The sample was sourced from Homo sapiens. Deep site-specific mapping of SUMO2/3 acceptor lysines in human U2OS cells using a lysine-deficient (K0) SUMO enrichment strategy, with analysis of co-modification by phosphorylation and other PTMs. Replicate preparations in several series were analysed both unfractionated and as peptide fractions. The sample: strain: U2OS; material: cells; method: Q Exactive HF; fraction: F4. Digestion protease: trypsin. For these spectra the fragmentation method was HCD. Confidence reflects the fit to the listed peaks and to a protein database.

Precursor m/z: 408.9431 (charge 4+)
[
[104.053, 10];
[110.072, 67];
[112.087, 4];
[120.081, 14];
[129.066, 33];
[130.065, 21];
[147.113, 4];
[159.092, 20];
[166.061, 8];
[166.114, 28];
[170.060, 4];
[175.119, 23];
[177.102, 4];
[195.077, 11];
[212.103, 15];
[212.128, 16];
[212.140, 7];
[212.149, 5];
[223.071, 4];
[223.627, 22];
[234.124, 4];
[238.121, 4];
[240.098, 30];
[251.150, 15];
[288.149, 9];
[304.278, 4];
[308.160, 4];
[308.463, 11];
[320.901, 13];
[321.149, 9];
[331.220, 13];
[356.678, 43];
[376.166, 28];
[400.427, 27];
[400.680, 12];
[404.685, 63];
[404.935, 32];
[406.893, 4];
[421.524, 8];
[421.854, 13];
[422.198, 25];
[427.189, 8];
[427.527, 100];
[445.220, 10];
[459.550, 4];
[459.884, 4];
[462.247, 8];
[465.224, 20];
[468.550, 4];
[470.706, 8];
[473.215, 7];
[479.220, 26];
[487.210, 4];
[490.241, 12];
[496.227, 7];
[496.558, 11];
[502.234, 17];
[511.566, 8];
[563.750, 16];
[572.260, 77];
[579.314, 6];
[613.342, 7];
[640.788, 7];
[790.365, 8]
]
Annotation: 175.119: y1, 331.220: y2, 166.114: y2^2+, 223.627: y3^2+, 288.149: y4^2+, 356.678: y5^2+, 238.121: y5^3+, 422.198: y6^2+, 479.220: y7^2+, 572.260: y8^2+, 640.788: y9^2+, 427.527: y9^3+, 320.901: y9^4+, 465.224: y10^3+, 240.098: b2, 490.241: b4, 790.365: b6, 470.706: y7-17^2+, 563.750: y8-17^2+, 223.071: b2-17, 473.215: b4-17, 212.103: a2, 462.247: a4, 404.685: precursor-17^4+, 251.150: internal LH, 104.053: immonium M, 110.072: immonium H, 112.087: immonium R-17, 159.092: immonium W, 321.149: y9^4+ isotope, 404.935: precursor-17^4+ isotope
Match: (-17.03)-QQLHWNMHEDRR
Probability: 0.99
PTMs: cyclisation to pyroglutamate on the N-terminus; Molecular formula: C69H101N25O20S; Calculated monoisotopic mass: 1631.7375 Da; Mass error: +3.5 ppm; Explained intensity: 69%; Neutral mass: 1631.743 Da; Order not shown by the fragments: Q1-Q2